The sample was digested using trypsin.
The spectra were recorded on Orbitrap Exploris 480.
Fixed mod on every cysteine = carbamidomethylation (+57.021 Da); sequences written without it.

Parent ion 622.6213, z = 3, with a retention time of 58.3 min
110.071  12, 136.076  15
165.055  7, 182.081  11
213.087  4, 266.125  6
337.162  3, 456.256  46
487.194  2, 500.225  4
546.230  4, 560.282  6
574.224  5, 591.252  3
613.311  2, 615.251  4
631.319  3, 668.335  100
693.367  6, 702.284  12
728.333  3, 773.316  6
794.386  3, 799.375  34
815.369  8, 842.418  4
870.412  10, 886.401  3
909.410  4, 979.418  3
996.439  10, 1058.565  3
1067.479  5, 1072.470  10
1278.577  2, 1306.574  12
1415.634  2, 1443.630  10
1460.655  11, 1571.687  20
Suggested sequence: RALDPDMASDYAHQLY (confident)
Theoretical neutral mass: 1864.8414 Da
Cleavages seen: 11 of 15
Neutral mass: 1864.842 Da
Order not shown by the fragments: R1-D4, P5-D6
Peaks accounted for: imm. H at 110.071 | imm. Y at 136.076 | y1 at 182.081 | internal DP at 213.087 | internal HQ at 266.125 | internal AHQ at 337.162 | b4 at 456.256 | internal DYAH at 487.194 | internal YAHQ at 500.225 | y4 at 560.282 | y10-NH3(2+) at 591.252 | y5 at 631.319 | b6 at 668.335 | y6 at 794.386 | b7 at 799.375 | a8 at 842.418 | b8 at 870.412 | y7 at 909.410 | y8-NH3 at 979.418 | y8 at 996.439 | y9 at 1067.479 | b10 at 1072.470 | a12 at 1278.577 | b12 at 1306.574 | a13 at 1415.634 | b13 at 1443.630 | b14 at 1571.687